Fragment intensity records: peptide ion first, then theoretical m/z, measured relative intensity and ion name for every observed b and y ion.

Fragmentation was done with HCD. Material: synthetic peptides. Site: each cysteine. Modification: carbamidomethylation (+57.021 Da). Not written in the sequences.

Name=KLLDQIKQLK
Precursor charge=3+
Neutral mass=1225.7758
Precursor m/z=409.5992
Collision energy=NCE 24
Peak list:
147.113 [14%] y1
194.631 [1%] y3^2
242.186 [4%] b2
258.679 [2%] y4^2
260.197 [3%] y2
299.682 [1%] b5^2
315.221 [3%] y5^2
355.270 [1%] b3
379.250 [15%] y6^2
388.255 [6%] y3
420.271 [1%] b7^2
436.764 [17%] y7^2
470.297 [9%] b4
484.300 [4%] b8^2
493.306 [70%] y8^2
516.350 [14%] y4
540.842 [6%] b9^2
549.848 [100%] y9^2
598.356 [4%] b5
629.434 [4%] y5
711.440 [3%] b6
757.493 [2%] y6
872.520 [6%] y7
967.594 [1%] b8
985.604 [1%] y8

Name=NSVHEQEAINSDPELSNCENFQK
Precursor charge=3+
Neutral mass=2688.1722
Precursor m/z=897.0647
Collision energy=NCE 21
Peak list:
147.113 [7%] y1
202.082 [5%] b2
275.171 [6%] y2
301.151 [1%] b3
412.680 [1%] b7^2
413.182 [1%] y6^2
422.240 [6%] y3
438.210 [1%] b4
448.199 [6%] b8^2
470.203 [1%] y7^2
504.741 [6%] b9^2
513.719 [2%] y8^2
536.283 [7%] y4
561.762 [10%] b10^2
567.252 [1%] b5
570.261 [6%] y9^2
605.278 [7%] b11^2
634.782 [1%] y10^2
662.792 [27%] b12^2
665.325 [5%] y5
683.309 [100%] y11^2
695.311 [3%] b6
711.318 [3%] b13^2
740.822 [7%] y12^2
775.840 [19%] b14^2
784.338 [5%] y13^2
824.353 [10%] b7
825.356 [11%] y6
832.382 [17%] b15^2
841.360 [10%] y14^2
875.898 [7%] b16^2
895.390 [21%] b8
897.902 [10%] y15^2
932.919 [2%] b17^2
933.420 [3%] y16^2
939.399 [16%] y7
1008.474 [29%] b9
1012.934 [3%] b18^2
1026.431 [39%] y8
1077.456 [2%] b19^2
1122.517 [8%] b10
1134.477 [3%] b20^2
1139.515 [11%] y9
1195.022 [1%] y20^2
1208.011 [4%] b21^2
1209.549 [5%] b11
1268.558 [3%] y10
1272.041 [4%] b22^2
1324.576 [40%] b12
1365.610 [28%] y11
1480.637 [3%] y12
1550.672 [3%] b14
1567.669 [3%] y13
1663.756 [1%] b15
1681.712 [2%] y14

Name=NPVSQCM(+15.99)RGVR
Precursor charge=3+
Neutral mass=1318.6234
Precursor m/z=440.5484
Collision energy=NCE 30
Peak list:
175.119 [10%] y1
212.103 [5%] b2
311.171 [7%] b3
317.676 [5%] y5^2
331.209 [3%] y3
397.692 [44%] y6^2
461.721 [26%] y7^2
505.237 [100%] y8^2
554.771 [49%] y9^2
603.298 [16%] y10^2

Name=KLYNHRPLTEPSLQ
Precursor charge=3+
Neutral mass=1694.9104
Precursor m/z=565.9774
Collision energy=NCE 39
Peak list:
147.076 [100%] y1
242.186 [4%] b2
260.160 [11%] y2
405.250 [3%] b3
406.730 [2%] b6^2
444.245 [1%] y4
455.256 [2%] b7^2
511.798 [3%] b8^2
519.293 [1%] b4
562.322 [5%] b9^2
626.844 [27%] b10^2
646.341 [2%] y11^2
656.352 [3%] b5
675.370 [8%] b11^2
718.886 [11%] b12^2
775.428 [1%] b13^2
812.453 [5%] b6
1022.589 [1%] b8
1123.637 [1%] b9
1252.680 [5%] b10
1291.675 [1%] y11

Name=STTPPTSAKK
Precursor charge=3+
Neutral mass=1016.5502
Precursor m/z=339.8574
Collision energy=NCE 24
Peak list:
147.113 [14%] y1
189.087 [22%] b2
275.208 [4%] y2
316.192 [15%] y6^2
346.245 [4%] y3
364.719 [100%] y7^2
415.243 [29%] y8^2
433.277 [19%] y4
436.230 [2%] b9^2
534.325 [10%] y5
631.377 [59%] y6
728.430 [12%] y7

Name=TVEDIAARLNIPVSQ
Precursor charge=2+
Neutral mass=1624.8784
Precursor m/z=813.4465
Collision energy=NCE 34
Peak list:
147.076 [21%] y1
201.123 [24%] b2
234.108 [100%] y2
330.166 [4%] b3
333.177 [5%] y3
428.730 [1%] b8^2
430.230 [79%] y4
445.193 [11%] b4
542.293 [3%] b10^2
543.314 [5%] y5
558.277 [2%] b5
598.835 [1%] b11^2
629.314 [2%] b6
700.351 [1%] b7
856.452 [10%] b8
926.542 [6%] y8
969.536 [6%] b9
997.579 [12%] y9
1068.616 [23%] y10
1083.579 [43%] b10
1181.700 [6%] y11
1196.663 [52%] b11
1293.716 [1%] b12
1296.727 [6%] y12
1392.785 [17%] b13
1425.770 [12%] y13
1479.817 [5%] b14

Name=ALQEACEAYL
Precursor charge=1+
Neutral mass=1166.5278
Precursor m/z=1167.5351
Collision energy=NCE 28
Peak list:
313.187 [27%] b3
442.230 [66%] b4
513.267 [86%] b5
655.276 [29%] y5
673.297 [50%] b6
802.340 [76%] b7
855.355 [17%] y7
873.377 [100%] b8
1036.440 [39%] b9

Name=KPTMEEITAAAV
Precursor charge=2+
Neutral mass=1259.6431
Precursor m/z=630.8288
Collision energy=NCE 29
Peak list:
118.086 [86%] y1
189.123 [100%] y2
226.155 [17%] b2
260.160 [8%] y3
327.203 [7%] b3
465.734 [29%] b8^2
501.252 [46%] b9^2
536.771 [39%] b10^2
572.289 [34%] b11^2
716.328 [19%] b6
829.412 [29%] b7
930.460 [32%] b8
934.455 [58%] y9
1001.497 [82%] b9
1072.534 [81%] b10
1143.571 [29%] b11

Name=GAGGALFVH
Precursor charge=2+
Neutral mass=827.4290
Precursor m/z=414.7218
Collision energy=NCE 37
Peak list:
129.066 [30%] b2
156.077 [100%] y1
186.087 [17%] b3
243.109 [3%] b4
255.145 [32%] y2
258.152 [2%] y4^2
293.671 [1%] y5^2
314.146 [1%] b5
402.214 [19%] y3
515.298 [9%] y4
586.335 [2%] y5
643.356 [2%] y6
700.378 [4%] y7